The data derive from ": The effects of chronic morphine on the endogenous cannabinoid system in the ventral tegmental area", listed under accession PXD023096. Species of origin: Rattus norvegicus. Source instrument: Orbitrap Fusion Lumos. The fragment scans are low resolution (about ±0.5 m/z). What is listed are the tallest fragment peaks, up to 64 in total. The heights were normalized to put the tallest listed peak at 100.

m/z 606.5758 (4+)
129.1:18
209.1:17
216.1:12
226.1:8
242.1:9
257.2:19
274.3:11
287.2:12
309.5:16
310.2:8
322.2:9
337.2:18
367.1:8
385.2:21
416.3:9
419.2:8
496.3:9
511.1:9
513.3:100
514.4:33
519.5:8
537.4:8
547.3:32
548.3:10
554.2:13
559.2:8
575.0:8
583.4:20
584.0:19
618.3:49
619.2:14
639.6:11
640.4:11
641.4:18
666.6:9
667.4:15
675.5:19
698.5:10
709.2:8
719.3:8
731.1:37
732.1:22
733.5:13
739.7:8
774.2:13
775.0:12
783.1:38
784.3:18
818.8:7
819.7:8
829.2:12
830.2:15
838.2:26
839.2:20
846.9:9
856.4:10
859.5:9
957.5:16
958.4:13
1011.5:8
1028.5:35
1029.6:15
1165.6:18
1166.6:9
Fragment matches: 513.3 -> y4, 618.3 -> b6, 783.1 -> y14²⁺, 1028.5 -> y9, 514.4 -> y4 M+1, 547.3 -> b5, 385.2 -> y6²⁺, 583.4 -> y10²⁺, 257.2 -> y4²⁺, 675.5 -> y12²⁺, 641.4 -> y5, 129.1 -> y1-H2O, 1165.6 -> y10, 957.5 -> y8, 309.5 -> b6²⁺, 1029.6 -> y9 M+1, 619.2 -> b6 M+1, 274.3 -> b5²⁺, 698.5 -> b13²⁺, 548.3 -> b5 M+1, 856.4 -> y7, 859.5 -> b8, 496.3 -> y4-NH3, 846.9 -> y15²⁺, 1166.6 -> y10 M+1, 416.3 -> y3, 1011.5 -> y9-NH3, 818.8 -> b16-H2O²⁺
Peptide call: KAAM(ox)EALQSQALHATSQQPLRK, probability 0.99
Modifications: oxidation on M4
Chemical formula: C102H175N33O33S
Calculated monoisotopic mass: 2422.2751 Da
Error: -0.4 ppm
From protein: Septin-8 (Septin8, B0BNF1)
Location: 402-423
Organism: Rattus norvegicus